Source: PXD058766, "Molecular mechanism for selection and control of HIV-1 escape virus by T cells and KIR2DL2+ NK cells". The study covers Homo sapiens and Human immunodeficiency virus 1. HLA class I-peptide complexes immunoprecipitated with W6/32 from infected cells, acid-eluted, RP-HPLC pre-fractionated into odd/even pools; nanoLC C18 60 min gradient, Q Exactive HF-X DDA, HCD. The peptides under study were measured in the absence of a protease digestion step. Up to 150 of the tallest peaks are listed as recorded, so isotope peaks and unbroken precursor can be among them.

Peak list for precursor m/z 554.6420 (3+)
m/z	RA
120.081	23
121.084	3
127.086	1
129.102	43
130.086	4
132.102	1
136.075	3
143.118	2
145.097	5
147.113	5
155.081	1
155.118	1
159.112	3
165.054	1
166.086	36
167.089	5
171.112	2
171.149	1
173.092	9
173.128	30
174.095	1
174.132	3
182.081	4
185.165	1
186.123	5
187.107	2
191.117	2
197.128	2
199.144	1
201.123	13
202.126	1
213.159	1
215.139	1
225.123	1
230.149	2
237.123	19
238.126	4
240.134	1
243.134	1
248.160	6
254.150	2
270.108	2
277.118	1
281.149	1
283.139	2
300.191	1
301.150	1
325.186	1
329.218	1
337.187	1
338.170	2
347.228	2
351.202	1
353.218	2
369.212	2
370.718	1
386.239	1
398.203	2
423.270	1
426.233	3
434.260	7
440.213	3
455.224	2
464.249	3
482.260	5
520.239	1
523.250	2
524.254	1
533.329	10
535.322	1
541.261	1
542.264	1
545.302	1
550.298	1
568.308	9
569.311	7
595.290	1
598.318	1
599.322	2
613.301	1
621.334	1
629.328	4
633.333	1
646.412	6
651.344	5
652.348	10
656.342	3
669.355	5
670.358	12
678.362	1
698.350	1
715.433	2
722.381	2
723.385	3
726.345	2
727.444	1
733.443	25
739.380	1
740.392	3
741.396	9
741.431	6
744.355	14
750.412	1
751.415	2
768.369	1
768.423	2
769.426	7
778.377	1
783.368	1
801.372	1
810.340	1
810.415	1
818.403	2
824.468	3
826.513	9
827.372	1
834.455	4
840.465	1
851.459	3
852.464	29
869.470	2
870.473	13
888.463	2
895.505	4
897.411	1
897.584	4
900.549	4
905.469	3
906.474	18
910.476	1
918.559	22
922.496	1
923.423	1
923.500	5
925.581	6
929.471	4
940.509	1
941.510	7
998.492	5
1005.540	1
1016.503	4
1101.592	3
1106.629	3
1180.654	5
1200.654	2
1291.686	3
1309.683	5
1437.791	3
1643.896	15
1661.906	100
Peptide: (pyro)-QLKEFDGKSLVSVTK
How sure: near certain
Chemical formula: C75H124N18O24; Theoretical neutral mass: 1660.9036 Da; Matched intensity: 42%; Bonds covered: 13 of 14; Observed mass: 1660.904 Da
Peak labels: 120.081 is immonium F | 121.084 is immonium F 13C | 129.102 is y1-H2O | 130.086 is y1-NH3 | 147.113 is y1 | 197.128 is a2 | 225.123 is b2 | 230.149 is y2-H2O | 248.160 is y2 | 300.191 is internal SLV | 301.150 is internal DGK | 329.218 is y3-H2O | 347.228 is y3 | 353.218 is b3 | 386.239 is internal GKSL | 434.260 is y4 | 464.249 is b4-H2O | 482.260 is b4 | 520.239 is internal KEFD | 533.329 is y5 | 629.328 is b5 | 646.412 is y6 | 715.433 is y7-H2O | 726.345 is b6-H2O | 733.443 is y7 | 744.355 is b6 | 783.368 is b7-H2O | 801.372 is b7 | 900.549 is y9-H2O | 918.559 is y9 | 929.471 is b8 | 998.492 is b9-H2O | 1016.503 is b9 | 1180.654 is y11 | 1291.686 is y12-H2O | 1437.791 is y13 | 1661.906 is p